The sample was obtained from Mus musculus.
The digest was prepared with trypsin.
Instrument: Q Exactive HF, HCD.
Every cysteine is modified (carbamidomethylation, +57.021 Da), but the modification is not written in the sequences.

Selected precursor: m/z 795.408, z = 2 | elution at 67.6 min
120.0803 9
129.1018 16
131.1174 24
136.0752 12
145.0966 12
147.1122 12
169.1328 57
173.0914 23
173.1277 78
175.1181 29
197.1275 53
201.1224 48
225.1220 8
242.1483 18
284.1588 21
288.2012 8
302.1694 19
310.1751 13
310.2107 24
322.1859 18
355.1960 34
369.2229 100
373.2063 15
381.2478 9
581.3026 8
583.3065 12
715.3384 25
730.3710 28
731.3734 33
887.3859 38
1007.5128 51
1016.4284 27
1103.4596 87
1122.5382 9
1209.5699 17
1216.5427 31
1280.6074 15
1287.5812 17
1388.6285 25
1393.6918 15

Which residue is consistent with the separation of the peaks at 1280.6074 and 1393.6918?
Spacing 113.0844 -> leucine or isoleucine (L/I), residue mass 113.0841.

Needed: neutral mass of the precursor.
First m/z − 1.00728, then × 2: 1588.801 Da.

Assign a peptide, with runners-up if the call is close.
PVLASDPLSEPDPPR
How sure: high

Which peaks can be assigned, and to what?
369.22 -> y3+, 169.13 -> a2+, 197.13 -> b2+, 1007.51 -> y9+, 175.12 -> y1+, 310.21 -> b3+, 1209.57 -> y11+, 1280.61 -> y12+, 1393.69 -> y13+, 583.31 -> b6+, 381.25 -> b4+, 1122.54 -> y10+, 581.30 -> y5+

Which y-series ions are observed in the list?
y1, y3, y5, y9, y10, y11, y12 and y13.

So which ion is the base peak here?
The signal at m/z 369.2229 is annotated y3+: the last 3 residues (PPR), charge 1+.